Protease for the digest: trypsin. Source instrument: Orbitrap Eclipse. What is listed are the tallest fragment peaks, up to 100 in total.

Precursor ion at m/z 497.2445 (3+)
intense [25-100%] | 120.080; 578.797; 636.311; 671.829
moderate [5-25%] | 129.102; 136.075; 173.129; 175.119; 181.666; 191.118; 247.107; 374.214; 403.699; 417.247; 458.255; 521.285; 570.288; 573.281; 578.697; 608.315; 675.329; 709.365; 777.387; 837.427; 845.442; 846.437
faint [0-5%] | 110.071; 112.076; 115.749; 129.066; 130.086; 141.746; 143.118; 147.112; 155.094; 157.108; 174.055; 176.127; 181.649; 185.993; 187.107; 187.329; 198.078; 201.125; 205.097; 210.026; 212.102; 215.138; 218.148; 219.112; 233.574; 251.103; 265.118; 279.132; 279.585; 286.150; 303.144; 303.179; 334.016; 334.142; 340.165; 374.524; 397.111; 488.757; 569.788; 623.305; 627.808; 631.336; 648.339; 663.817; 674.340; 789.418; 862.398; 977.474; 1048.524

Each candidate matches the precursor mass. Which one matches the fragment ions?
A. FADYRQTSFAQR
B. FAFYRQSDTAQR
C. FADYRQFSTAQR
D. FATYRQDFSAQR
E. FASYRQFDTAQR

Answer: A

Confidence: confident
Fragment matches:
| m/z | ion |
|---|---|
| 120.08 | imm F |
| 136.08 | imm Y |
| 157.11 | y1-H2O |
| 175.12 | y1 |
| 191.12 | a2 |
| 219.11 | b2 |
| 286.15 | y2-NH3 |
| 303.18 | y2 |
| 334.14 | b3 |
| 374.21 | y3 |
| 488.76 | y8-NH3++ |
| 521.29 | y4 |
| 569.79 | y9-H2O++ |
| 570.29 | y9-NH3++ |
| 578.80 | y9++ |
| 608.32 | y5 |
| 636.31 | y10++ |
| 671.83 | y11++ |
| 709.37 | y6 |
| 837.43 | y7 |